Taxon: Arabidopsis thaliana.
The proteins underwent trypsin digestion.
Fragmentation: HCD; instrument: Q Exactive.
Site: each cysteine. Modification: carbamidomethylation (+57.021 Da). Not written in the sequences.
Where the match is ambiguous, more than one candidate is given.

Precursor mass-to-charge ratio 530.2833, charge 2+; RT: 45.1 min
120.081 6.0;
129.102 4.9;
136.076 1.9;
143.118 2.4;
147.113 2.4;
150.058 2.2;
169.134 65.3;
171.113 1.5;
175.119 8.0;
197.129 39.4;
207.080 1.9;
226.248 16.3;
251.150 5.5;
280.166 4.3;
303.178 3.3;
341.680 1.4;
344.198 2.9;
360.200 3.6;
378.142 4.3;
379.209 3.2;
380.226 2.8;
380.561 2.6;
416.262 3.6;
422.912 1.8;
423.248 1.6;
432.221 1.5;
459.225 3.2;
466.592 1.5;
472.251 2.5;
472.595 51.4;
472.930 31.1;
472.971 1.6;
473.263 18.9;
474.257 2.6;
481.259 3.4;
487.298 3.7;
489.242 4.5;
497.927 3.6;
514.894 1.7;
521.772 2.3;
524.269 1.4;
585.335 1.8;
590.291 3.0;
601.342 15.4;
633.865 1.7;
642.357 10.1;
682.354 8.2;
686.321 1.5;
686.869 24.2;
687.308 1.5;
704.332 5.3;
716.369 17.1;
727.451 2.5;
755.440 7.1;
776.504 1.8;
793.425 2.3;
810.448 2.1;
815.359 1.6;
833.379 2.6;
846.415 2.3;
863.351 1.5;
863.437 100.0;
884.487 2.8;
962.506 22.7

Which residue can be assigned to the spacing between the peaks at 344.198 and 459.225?
The gap is 115.027, which matches aspartate (D), residue mass 115.027.

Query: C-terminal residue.
Arginine (R).

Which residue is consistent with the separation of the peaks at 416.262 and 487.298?
The residue matching the gap of 71.036 is alanine (A), residue mass 71.037.

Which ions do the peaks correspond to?
175.12 = y1 +R | 303.18 = y2 +Q | 416.26 = y3 +I | 487.30 = y4 +A | 601.34 = y5 +N | 716.37 = y6 +D | 863.44 = y7 +F | 432.22 = y7^2 | 962.51 = y8 +V | 197.13 = b2 +PV | 344.20 = b3 +F | 459.23 = b4 +D | 846.42 = y7-NH3 | 169.13 = a2 | 521.77 = p-NH3^2 | 120.08 = immonium F

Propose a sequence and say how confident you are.
PVFDNAIQR, confident